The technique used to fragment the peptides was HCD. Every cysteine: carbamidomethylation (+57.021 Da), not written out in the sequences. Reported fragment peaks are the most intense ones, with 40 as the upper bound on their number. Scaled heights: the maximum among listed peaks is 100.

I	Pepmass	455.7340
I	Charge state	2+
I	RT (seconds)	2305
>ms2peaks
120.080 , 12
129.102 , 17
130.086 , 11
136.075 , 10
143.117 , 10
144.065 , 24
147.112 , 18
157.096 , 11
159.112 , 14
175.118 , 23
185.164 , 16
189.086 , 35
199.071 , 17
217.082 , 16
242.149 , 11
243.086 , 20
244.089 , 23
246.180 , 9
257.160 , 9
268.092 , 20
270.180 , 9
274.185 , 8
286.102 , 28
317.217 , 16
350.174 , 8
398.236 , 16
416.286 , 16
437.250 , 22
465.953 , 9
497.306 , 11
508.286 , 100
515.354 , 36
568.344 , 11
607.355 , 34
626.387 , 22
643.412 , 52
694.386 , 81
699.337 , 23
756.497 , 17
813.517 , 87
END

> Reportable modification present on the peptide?
None to report.

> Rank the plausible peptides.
{"DTSVAYVR": "99%"}

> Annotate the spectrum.
175.118: y1
274.185: y2
437.250: y3
508.286: y4
607.355: y5
694.386: y6
217.082: b2
257.160: y2-NH3
199.071: b2-H2O
286.102: b3-H2O
189.086: a2
136.075: immonium Y

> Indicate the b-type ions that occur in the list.
b2.

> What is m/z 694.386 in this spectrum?
m/z 694.386 is y6: the last 6 residues (SVAYVR), charge 1+.

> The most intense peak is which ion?
The ion observed at m/z 508.286 is y4. It represents the last 4 residues (AYVR), charge 1+.

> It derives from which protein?
Kinesin-like protein KIF1A (KIF1A, Q12756), residues 1349 to 1356; it is shared, with other genes numbering 1.